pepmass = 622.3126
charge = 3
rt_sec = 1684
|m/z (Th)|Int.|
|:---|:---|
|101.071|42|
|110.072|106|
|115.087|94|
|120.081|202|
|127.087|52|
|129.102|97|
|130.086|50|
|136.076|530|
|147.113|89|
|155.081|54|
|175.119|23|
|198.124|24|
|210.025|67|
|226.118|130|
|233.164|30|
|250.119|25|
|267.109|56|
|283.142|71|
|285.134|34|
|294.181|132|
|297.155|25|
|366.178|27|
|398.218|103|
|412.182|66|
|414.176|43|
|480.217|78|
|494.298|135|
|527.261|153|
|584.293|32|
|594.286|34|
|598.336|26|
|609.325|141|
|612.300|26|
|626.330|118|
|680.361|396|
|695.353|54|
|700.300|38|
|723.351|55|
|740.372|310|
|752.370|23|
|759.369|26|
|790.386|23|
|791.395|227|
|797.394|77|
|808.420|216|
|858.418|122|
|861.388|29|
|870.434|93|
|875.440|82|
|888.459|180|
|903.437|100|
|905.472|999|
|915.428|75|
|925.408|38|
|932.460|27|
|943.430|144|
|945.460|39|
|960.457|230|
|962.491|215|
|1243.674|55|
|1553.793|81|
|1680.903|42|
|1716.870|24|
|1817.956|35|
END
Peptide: LFHEVNYGPQADSLFK (confidence 99%)
Chemical formula: C87H125N21O25
Monoisotopic mass: 1863.9155 Da
Error: +0.2 ppm
Intensity explained: 81%
Organism: Acanthamoeba castellanii
Measured neutral mass: 1863.916 Da
Peptide ends: one end was not made by the enzyme
Annotated peaks: [(147.113, "y1"), (294.181, "y2"), (494.298, "y4"), (609.325, "y5"), (680.361, "y6"), (808.420, "y7"), (905.472, "y8"), (962.491, "y9"), (398.218, "b3"), (527.261, "b4"), (626.330, "b5"), (740.372, "b6"), (903.437, "b7"), (960.457, "b8"), (129.102, "y1-H2O"), (130.086, "y1-NH3"), (791.395, "y7-NH3"), (945.460, "y9-NH3"), (723.351, "b6-NH3"), (943.430, "b8-NH3"), (233.164, "a2"), (598.336, "a5"), (875.440, "a7"), (932.460, "a8"), (127.087, "int. GP-CO"), (155.081, "int. GP"), (198.124, "int. PQ-CO"), (226.118, "int. PQ"), (267.109, "int. HE"), (283.142, "int. GPQ"), (285.134, "int. FH"), (297.155, "int. PQA"), (366.178, "int. HEV"), (412.182, "int. PQAD"), (414.176, "int. FHE"), (480.217, "int. HEVN"), (612.300, "int. PQADSL"), (101.071, "imm. Q"), (110.072, "imm. H"), (120.081, "imm. F"), (136.076, "imm. Y")]

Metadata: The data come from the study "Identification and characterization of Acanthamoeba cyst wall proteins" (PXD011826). This sample is of Acanthamoeba castellanii str. Neff origin. Sample conditions: strain: Neff; material: purified mature cyst walls. Digestion was done with trypsin.